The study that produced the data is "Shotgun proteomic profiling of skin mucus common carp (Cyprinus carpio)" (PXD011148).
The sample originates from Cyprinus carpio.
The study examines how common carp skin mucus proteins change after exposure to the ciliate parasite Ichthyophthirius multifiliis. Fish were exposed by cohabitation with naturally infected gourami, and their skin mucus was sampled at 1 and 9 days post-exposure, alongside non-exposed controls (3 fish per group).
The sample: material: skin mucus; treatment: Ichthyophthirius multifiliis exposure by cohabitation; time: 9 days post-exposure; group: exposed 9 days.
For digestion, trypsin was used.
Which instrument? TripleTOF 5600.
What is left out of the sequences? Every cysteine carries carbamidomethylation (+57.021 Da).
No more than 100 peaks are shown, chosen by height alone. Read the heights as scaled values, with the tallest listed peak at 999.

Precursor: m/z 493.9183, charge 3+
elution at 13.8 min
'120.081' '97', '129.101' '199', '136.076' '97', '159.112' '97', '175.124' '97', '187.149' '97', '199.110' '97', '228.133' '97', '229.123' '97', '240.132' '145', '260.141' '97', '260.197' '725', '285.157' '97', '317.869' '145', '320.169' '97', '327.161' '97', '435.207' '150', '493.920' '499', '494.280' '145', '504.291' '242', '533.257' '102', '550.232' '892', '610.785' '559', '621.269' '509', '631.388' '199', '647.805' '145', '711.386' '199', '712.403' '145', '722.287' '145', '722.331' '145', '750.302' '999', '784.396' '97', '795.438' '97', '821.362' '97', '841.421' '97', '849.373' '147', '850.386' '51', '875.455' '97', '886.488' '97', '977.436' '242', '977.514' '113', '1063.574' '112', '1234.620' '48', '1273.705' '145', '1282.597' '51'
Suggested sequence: RYDDAEVQKDLK (confidence 0.99)
Modifications: none
Mass error: -2.3 ppm
Share of listed intensity explained: 58%
Bonds covered: 8 of 11
Precursor neutral mass: 1478.733 Da
Residues whose order the peaks leave open: R1-Y2, K9-D10, L11-K12
Assignments:
- 750.302: b6
- 550.232: b4
- 260.197: y2
- 610.785: b10²⁺
- 621.269: b5
- 493.920: prec³⁺
- 977.436: b8
- 631.388: y5
- 435.207: b3
- 849.373: b7
- 136.076: imm Y
- 228.133: internal VQ
- 320.169: b2